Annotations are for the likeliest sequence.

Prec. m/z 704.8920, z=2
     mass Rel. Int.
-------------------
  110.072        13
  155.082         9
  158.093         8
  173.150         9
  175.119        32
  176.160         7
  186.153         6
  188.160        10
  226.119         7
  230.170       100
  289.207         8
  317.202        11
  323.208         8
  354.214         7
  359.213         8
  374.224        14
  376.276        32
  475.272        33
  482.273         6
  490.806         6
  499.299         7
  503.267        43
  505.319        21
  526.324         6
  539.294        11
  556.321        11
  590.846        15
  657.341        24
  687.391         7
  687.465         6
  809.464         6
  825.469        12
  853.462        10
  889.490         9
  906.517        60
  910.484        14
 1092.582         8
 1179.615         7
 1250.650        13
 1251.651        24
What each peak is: 155.082 is int(PG), 158.093 is y1-NH3, 175.119 is y1, 226.119 is int(GPA), 230.170 is intact tag, 289.207 is a1, 317.202 is b1, 374.224 is b2, 475.272 is a3, 482.273 is y5-NH3, 499.299 is y5, 503.267 is b3, 539.294 is y6-NH3, 556.321 is y6, 657.341 is b5, 809.464 is y9, 825.469 is a7, 853.462 is b7, 889.490 is y10-NH3, 906.517 is y10, 910.484 is b8, 1092.582 is y12
Best hit: [TMT6plex]-SGQ[Deamidated]PGPVGPAGVR (0.99)
Modifications: a TMT 6/10/11-plex tag on the N-terminus and deamidation on Q3
Monoisotopic mass: 1407.7673 Da
Intensity explained: 68%
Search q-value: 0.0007

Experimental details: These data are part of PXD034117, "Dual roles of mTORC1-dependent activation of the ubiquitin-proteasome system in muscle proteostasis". The sample originates from Mus musculus. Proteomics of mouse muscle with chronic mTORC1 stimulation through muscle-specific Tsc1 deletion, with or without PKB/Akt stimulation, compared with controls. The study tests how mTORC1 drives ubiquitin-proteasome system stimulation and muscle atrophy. Sample details: material: skeletal muscle. Enzymatic digestion was performed using trypsin. For these measurements the instrument was Q Exactive HF.